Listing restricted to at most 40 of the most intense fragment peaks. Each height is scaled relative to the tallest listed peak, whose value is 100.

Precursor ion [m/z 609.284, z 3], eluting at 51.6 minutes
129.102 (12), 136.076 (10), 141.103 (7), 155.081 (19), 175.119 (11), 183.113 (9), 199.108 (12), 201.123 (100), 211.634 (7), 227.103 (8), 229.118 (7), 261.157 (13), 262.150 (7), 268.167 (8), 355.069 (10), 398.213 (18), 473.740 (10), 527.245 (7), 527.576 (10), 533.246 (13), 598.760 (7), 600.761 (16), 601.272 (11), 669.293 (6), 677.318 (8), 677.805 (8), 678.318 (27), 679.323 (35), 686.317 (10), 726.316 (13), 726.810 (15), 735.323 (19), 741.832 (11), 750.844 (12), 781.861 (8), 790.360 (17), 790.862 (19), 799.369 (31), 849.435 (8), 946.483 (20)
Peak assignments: 129.102 -> y(1)-H2O, 199.108 -> int PE-CO, 201.123 -> a(2), 227.103 -> int PE, 229.118 -> b(2), 261.157 -> y(2), 398.213 -> y(3), 533.246 -> y(13) 3+, 600.761 -> b(10) 2+, 677.318 -> y(11)-H2O 2+, 677.805 -> y(11)-NH3 2+, 686.317 -> y(11) 2+, 741.832 -> y(12)-H2O 2+, 750.844 -> y(12) 2+, 790.360 -> y(13)-H2O 2+, 790.862 -> y(13)-NH3 2+, 799.369 -> y(13) 2+
Peptide candidates:
- DLPETLNELHLDHNK with a calcium ion in place of two protons (+37.947 Da) (unlocalised) | 0.40

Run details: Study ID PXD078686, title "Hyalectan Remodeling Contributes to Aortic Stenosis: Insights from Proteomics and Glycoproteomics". Sample organism: Homo sapiens. Sample details: material: aortic valve leaflet; extract: 4 M guanidine hydrochloride extract (core matrisome), deglycosylated. Protein digestion was performed with trypsin. The mass spectrometer used was Q Exactive HF, with HCD as the fragmentation method.